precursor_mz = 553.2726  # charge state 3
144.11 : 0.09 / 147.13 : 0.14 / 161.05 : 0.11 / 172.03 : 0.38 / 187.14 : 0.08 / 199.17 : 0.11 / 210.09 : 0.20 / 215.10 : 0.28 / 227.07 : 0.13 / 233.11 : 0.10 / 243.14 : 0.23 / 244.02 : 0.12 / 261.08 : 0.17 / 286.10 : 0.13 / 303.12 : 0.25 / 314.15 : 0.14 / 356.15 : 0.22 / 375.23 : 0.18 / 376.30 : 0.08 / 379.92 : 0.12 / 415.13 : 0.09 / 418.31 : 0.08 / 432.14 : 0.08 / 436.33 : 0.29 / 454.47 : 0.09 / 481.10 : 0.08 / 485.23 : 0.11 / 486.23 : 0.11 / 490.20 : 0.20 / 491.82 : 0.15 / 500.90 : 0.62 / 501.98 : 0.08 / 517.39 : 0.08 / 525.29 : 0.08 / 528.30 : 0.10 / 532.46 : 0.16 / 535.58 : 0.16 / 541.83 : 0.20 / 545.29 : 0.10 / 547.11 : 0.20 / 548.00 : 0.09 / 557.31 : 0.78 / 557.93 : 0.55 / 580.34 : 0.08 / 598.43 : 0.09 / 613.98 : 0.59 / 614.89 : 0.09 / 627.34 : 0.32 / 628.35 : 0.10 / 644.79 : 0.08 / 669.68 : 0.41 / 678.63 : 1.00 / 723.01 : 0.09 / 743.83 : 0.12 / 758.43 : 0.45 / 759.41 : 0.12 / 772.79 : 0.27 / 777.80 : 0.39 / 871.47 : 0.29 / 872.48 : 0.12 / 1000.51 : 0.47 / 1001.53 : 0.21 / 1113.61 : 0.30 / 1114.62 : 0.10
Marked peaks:
y3: 375.23
y4: 490.20
y5: 627.34
y5^2+: 314.15
y6: 758.43
y6^2+: 379.92
y7: 871.47
y7^2+: 436.33
y8: 1000.51
y8^2+: 500.90
y9: 1113.61
y9^2+: 557.31
y10^2+: 613.98
y11^2+: 678.63
y12^2+: 743.83
b2: 172.03
b3: 303.12
b4: 432.14
b5: 545.29
b3-NH3: 286.10
b4-NH3: 415.13
a2: 144.11
y5 13C: 628.35
y6 13C: 759.41
y7 13C: 872.48
y8 13C: 1001.53
y9 13C: 1114.62
Potential peptides:
1. NGMEIIELMHDISR [99%]
Modified residues: none
Molecular formula: C69H116N20O23S2
Theoretical neutral mass: 1656.7964 Da
Explained intensity: 57%
Backbone bonds with an ion: 10 of 13
Organism: Ruminiclostridium cellulolyticum
Observed mass: 1656.796 Da
Order taken from the database: N1-G2, I12-R14

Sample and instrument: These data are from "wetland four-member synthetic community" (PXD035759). Sample details: organism: Ruminiclostridium cellulolyticum + Desulfovibrio vulgaris + Methanospirillum hungatei + Methanosaeta concilii; strain: H10 + Hildenborough + JF-1 + GP6; material: cells (quad-culture cell pellet); medium: modified VM medium with 10 g/L cellulose. Peptides were produced with trypsin as the protease. For these measurements the instrument was LTQ Orbitrap Elite and fragmentation was done by HCD. Fragment m/z values are accurate only to about 0.5.